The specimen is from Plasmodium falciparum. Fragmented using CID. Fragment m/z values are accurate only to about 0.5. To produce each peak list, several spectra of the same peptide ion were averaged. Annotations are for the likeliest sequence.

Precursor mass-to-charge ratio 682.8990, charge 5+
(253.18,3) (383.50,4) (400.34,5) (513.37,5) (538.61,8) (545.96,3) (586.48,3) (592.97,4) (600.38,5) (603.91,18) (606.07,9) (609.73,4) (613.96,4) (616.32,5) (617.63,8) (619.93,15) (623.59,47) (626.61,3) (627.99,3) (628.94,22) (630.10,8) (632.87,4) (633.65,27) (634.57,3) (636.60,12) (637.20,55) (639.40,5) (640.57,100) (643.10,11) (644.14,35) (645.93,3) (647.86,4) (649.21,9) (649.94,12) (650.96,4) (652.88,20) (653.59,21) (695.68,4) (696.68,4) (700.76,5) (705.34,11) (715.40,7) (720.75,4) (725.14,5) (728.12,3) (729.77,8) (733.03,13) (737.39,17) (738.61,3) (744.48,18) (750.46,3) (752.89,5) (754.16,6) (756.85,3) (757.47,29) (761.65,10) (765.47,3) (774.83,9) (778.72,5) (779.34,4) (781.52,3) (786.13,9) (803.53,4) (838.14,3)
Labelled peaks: none made
Peptide candidates: no confident match